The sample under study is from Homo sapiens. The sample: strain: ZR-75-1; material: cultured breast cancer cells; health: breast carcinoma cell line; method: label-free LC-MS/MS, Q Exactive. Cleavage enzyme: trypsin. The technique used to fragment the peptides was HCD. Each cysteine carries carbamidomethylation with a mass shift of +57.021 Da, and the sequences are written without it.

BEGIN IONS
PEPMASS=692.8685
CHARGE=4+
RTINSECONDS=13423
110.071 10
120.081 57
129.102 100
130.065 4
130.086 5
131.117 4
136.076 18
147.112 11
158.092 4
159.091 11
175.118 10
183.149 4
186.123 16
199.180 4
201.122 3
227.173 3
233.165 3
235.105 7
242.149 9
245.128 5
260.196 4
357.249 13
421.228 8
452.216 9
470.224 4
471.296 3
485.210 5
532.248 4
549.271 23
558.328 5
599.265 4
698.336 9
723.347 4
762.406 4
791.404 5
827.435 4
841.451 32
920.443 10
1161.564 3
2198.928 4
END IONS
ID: [-17.0265]-QTKEEVLKDFEDLAGKLPWSNPLK (probable)
Formula: C127H198N30O39; Theoretical neutral mass: 2767.4432 Da; Error: +0.6 ppm; Share of listed intensity explained: 69%; Protein match: tRNA (guanine(6)-N(2))-methyltransferase THUMP3 (THUMPD3, Q9BV44); Location: 108-131; Organism: Homo sapiens; Residues the ladder does not order: Q1-E4, L7-D12, L13-L17, P18-W19
Explained peaks: {"F immonium": 120.081, "y1-H2O": 129.102, "y1-NH3": 130.086, "y1": 147.112, "W immonium": 159.091, "GK internal": 186.123, "LAG internal": 242.149, "y2": 260.196, "y3": 357.249, "y7(2+)": 421.228, "b4-H2O": 452.216, "b4": 470.224, "y4": 471.296, "PWSN internal": 485.210, "y5": 558.328, "b5": 599.265, "b6": 698.336, "b12(2+)": 723.347, "y7": 841.451}